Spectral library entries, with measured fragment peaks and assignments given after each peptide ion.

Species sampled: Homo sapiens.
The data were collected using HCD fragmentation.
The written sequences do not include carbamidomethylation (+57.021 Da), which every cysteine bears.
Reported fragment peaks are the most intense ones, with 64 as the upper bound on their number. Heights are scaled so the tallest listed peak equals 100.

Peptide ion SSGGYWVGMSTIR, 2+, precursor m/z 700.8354
110.072 20
120.081 5
129.066 5
129.102 4
130.065 4
136.076 32 [imm. Y]
147.077 9 [a2]
147.113 2
157.061 5 [b2-H2O]
159.092 23 [imm. W]
167.092 5
171.076 4
175.071 6 [b2]
175.119 17 [y1]
195.087 8
199.181 2
214.083 9 [b3-H2O]
222.087 5
239.114 20
250.119 2
253.094 2
258.159 2
271.103 5 [b4-H2O]
278.113 4 [int(GGY)]
289.113 15 [b4]
293.113 8
304.114 4
337.150 6
350.148 4 [int(YW)]
389.147 2
389.252 2 [y3]
399.140 4
406.171 2
407.166 5
416.156 6
424.180 16 [a5]
434.167 10 [b5-H2O]
436.198 4
452.176 10 [b5]
463.262 7
464.191 4 [int(GGYW)]
476.281 13 [y4]
593.234 2
603.228 2
607.319 9 [y5]
610.265 4 [a6]
620.247 5 [b6-H2O]
638.257 8 [b6]
664.344 100 [y6]
666.341 8
666.642 4
737.318 4 [b7]
757.416 5
763.412 64 [y7]
788.463 20
882.498 2
925.525 9
930.424 7
934.511 7
949.490 60 [y8]
1111.572 2
1112.559 10 [y9]
1169.558 4
1226.593 6 [y11]
Confidence in the match: 0.99

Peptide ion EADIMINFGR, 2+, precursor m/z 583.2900
120.081 8 [imm. F]
129.103 7
130.087 2
136.076 7
155.082 13
158.093 5 [y1-NH3]
173.093 10 [a2]
175.120 13 [y1]
183.078 14 [b2-H2O]
183.113 2
196.966 3
201.088 2 [b2]
201.125 16
213.993 5
217.138 8 [int(IM-CO)]
228.136 3 [int(IN)]
232.142 8 [y2]
242.151 2
245.131 2 [int(IM)]
255.021 8
255.171 3
256.004 16
262.121 3 [int(NF)]
266.000 8
274.015 14
279.021 9
283.981 3
284.011 53
297.031 17
298.105 32 [b3-H2O]
315.042 71
316.117 11 [b3]
359.176 5 [int(MIN)]
359.268 2
362.184 8 [y3-NH3]
365.189 2
379.210 7 [y3]
383.194 39
401.207 2
409.952 3
411.190 22 [b4-H2O]
453.981 2
455.972 6
471.991 25
476.228 12 [y4-NH3]
479.969 8
493.254 44 [y4]
496.997 15
497.980 2
506.338 3
506.989 2
507.979 5
512.756 3
520.997 9
526.762 2
542.234 2 [b5-H2O]
547.289 3
568.238 2
589.314 3 [y5-NH3]
606.339 71 [y5]
720.360 5 [y6-NH3]
737.380 100 [y6]
850.464 16 [y7]
965.489 17 [y8]
Confidence in the match: 0.99

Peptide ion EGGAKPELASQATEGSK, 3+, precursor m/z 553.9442
129.102 39 [y1-H2O]
130.086 4 [y1-NH3]
141.065 4
147.112 8 [y1]
159.076 6 [a2]
169.060 8 [b2-H2O]
181.060 5
198.087 4
199.108 6 [int(PE-CO)]
216.097 19 [a3]
227.102 15 [int(PE)]
231.097 4 [int(TE)]
234.144 8 [y2]
269.124 11 [int(ASQ-H2O)]
287.135 6 [int(ASQ)]
291.166 36 [y3]
297.119 7 [b4-H2O]
340.186 15 [int(PEL)]
351.673 12 [y7-H2O^2+]
355.197 4 [int(KPE)]
372.162 4
395.681 11 [y8-NH3^2+]
402.197 9 [y4-H2O]
404.194 5 [y8^2+]
411.223 12 [int(PELA)]
418.217 5 [b9-H2O^2+]
420.208 19 [y4]
423.258 5
425.215 7 [b5-H2O]
430.709 4 [y9-H2O^2+]
461.242 9
468.281 10 [int(KPEL)]
496.252 5 [y10^2+]
503.244 4 [y5-H2O]
521.255 49 [y5]
536.260 9
539.317 9
541.936 11
574.284 10 [y6-H2O]
592.292 100 [y6]
596.336 6
623.319 4
651.308 74 [b7-H2O]
669.320 7 [b7]
685.319 4
702.340 6 [y7-H2O]
703.324 34 [y7-NH3]
720.350 28 [y7]
736.397 10
746.381 5
764.391 69 [b8-H2O]
772.341 5
782.401 12 [b8]
789.370 9 [y8-H2O]
807.381 65 [y8]
809.376 5
835.429 24 [b9-H2O]
853.439 8 [b9]
860.409 5 [y9-H2O]
861.402 5
878.418 18 [y9]
904.446 6
922.463 6 [b10-H2O]
1217.598 6 [y12]
Confidence in the match: 0.99

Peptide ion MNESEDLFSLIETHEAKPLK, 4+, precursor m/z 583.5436
101.071 4
102.055 8 [imm. E]
103.055 4
104.053 12 [imm. M]
110.072 15 [imm. H]
120.081 100 [imm. F]
129.102 29 [y1-H2O]
130.065 4
130.087 10 [y1-NH3]
136.076 18
143.118 6
147.113 19 [y1]
159.092 6
173.129 21 [int(SL-CO)]
175.119 7
183.149 7 [int(PL-CO)]
185.165 4
198.088 7
199.071 3
199.181 8 [int(LI-CO)]
201.124 17 [int(SL)]
207.114 5 [int(FS-CO)]
211.145 6 [int(PL)]
215.139 5 [int(IE-CO)]
227.175 4 [int(LI)]
229.118 4 [int(DL)]
235.108 3 [int(FS)]
239.114 4 [int(TH)]
243.134 4 [int(IE)]
244.093 5 [int(NE)]
245.076 3 [int(ED)]
246.092 6 [b2]
260.198 6 [y2]
267.108 3 [int(HE)]
324.228 3
330.180 4
357.122 5 [b3-H2O]
357.250 15 [y3]
375.133 6 [b3]
411.747 3 [y7^2+]
414.270 3
416.189 4
418.265 4
462.269 4 [y8^2+]
517.784 4 [y9-H2O^2+]
526.791 4 [y9^2+]
530.235 4
531.350 3
556.381 4 [y5]
629.304 8
639.879 6 [y11^2+]
683.391 15 [y12^2+]
685.431 6 [y6]
706.232 8 [b6]
742.393 6
756.924 4 [y13^2+]
795.419 7
819.316 3 [b7]
822.488 5 [y7]
906.456 3
908.508 5
923.528 7 [y8]
1052.574 9 [y9]
1165.651 3 [y10]
Confidence in the match: 0.99

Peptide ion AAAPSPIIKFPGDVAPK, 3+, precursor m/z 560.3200
115.087 63 [a2]
120.082 26 [imm. F]
129.103 54 [y1-H2O]
130.087 11 [y1-NH3]
136.076 13
141.103 17 [int(AP-CO)]
143.082 100 [b2]
143.119 5
147.114 20 [y1]
157.098 17 [int(PS-CO)]
167.083 6 [int(PS-H2O)]
169.098 44 [int(AP)]
175.120 5
183.150 36 [int(PI-CO)]
185.093 25 [int(PS)]
211.145 41 [int(PI)]
212.104 7
214.120 22 [b3]
226.155 30 [y2-H2O]
233.129 19
242.187 18 [int(IK)]
244.167 78 [y2]
261.125 16
264.137 5
270.110 13 [int(PGD)]
280.167 13
281.150 4
298.177 7 [y3-NH3]
315.204 16 [y3]
324.229 20 [int(PII)]
342.192 6 [y7^2+]
367.237 11
369.180 8 [int(PGDV)]
378.204 5
395.232 17 [int(PSPI)]
411.259 5 [int(SPII)]
414.273 33 [y4]
427.924 12
440.218 27 [int(PGDVA)]
497.776 10
508.315 6 [int(PSPII)]
533.296 5
581.388 6
586.323 5 [y6]
599.390 4 [int(PIIKF)]
629.293 65
641.389 25 [y12^2+]
641.890 25 [y12^2+ isotope]
683.376 74 [y7]
684.899 14 [y13^2+]
711.363 5
715.380 12
733.427 15 [y14^2+]
742.375 44
768.952 5 [y15^2+]
769.441 5
770.440 11
783.476 4
828.458 5
830.445 59 [y8]
958.531 24
967.576 5
1038.587 12
1071.626 17 [y10]
Confidence in the match: 0.90